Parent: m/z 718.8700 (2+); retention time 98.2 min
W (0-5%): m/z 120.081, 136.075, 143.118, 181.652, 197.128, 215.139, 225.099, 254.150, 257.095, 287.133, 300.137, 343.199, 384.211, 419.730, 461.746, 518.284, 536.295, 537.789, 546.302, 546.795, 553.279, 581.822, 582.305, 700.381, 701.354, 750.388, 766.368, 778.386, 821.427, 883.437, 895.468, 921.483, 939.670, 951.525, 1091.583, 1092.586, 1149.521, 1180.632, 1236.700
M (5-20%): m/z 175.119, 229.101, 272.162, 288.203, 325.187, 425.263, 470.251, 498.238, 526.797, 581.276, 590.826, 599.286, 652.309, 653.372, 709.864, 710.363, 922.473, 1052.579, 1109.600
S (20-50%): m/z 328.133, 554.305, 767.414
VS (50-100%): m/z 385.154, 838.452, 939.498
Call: C[+39.9949]IAGLTANVEHLR
Match confidence: 75%
Lower-ranked matches: none of these 25%
Fragment assignments:
| m/z | ion |
|---|---|
| 175.119 | y1 |
| 197.128 | internal-LT-18 |
| 215.139 | internal-LT |
| 229.101 | a2 |
| 254.150 | internal-GLT-18 |
| 257.095 | b2 |
| 272.162 | internal-GLT |
| 287.133 | internal-TAN |
| 288.203 | y2 |
| 300.137 | a3 |
| 328.133 | b3 |
| 343.199 | internal-AGLT |
| 384.211 | y6^2 |
| 385.154 | b4 |
| 419.730 | y7^2 |
| 425.263 | y3 |
| 461.746 | y8-17^2 |
| 470.251 | y8^2 |
| 498.238 | b5 |
| 518.284 | y9-17^2 |
| 526.797 | y9^2 |
| 536.295 | y4-18 |
| 546.302 | y10-18^2 |
| 546.795 | y10-17^2 |
| 554.305 | y4 |
| 581.276 | b6-18 |
| 581.822 | y11-18^2 |
| 582.305 | y11-17^2 |
| 590.826 | y11^2 |
| 599.286 | b6 |
| 652.309 | b7-18 |
| 653.372 | y5 |
| 709.864 | parent-18^2 |
| 710.363 | parent-17^2 |
| 750.388 | y6-17 |
| 767.414 | y6 |
| 821.427 | y7-17 |
| 838.452 | y7 |
| 883.437 | b9 |
| 921.483 | y8-18 |
| 922.473 | y8-17 |
| 939.498 | y8 |
| 1052.579 | y9 |
| 1091.583 | y10-18 |
| 1092.586 | y10-17 |
| 1109.600 | y10 |
| 1149.521 | b11 |
| 1180.632 | y11 |

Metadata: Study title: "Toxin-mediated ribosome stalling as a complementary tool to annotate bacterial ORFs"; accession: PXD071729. Organism(s): Mycobacterium tuberculosis H37Rv. Protease: trypsin. Mass spectrometer used: Orbitrap Eclipse.